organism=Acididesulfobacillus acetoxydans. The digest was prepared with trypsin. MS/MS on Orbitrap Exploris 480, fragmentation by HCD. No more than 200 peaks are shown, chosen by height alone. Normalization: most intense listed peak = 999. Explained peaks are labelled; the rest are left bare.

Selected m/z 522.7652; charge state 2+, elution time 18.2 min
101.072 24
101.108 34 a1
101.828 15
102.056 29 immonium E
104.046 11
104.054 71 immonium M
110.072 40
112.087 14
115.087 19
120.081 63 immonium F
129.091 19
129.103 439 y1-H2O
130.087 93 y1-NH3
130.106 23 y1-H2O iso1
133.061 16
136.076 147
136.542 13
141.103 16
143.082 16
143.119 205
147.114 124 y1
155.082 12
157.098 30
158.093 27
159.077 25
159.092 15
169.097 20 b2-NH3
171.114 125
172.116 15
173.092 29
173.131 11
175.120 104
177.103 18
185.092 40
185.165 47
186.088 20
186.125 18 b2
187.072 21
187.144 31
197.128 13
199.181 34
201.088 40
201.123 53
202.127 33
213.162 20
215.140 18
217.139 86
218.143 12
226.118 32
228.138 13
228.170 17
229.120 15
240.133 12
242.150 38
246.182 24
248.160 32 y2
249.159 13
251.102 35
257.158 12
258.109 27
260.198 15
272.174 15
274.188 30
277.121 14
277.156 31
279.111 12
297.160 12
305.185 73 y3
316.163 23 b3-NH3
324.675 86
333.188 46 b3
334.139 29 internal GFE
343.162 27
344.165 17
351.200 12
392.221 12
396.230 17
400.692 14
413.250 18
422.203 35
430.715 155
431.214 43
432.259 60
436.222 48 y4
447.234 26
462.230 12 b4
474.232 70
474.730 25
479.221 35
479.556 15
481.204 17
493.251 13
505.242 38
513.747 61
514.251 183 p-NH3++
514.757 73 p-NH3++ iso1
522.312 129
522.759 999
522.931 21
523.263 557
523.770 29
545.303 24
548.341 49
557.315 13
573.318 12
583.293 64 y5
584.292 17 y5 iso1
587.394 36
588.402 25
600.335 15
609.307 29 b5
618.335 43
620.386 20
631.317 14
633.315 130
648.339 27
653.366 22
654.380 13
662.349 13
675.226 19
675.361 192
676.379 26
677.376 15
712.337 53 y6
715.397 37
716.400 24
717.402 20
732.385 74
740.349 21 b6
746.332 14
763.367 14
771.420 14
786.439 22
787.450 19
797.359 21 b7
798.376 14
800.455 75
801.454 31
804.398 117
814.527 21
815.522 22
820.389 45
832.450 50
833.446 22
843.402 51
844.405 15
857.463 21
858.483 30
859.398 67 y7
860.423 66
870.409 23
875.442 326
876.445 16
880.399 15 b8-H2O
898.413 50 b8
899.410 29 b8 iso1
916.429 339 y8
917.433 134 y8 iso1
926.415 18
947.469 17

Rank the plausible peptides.
KGFEFMGTK (99%)
Apparently also in the isolation window: AVAEGWVSAR (2+, m/z 523.28): 171.114 -> b2, 175.120 -> y1, 242.150 -> b3, 432.259 -> y4, 618.335 -> y5, 675.361 -> y6, 804.398 -> y7, 875.442 -> y8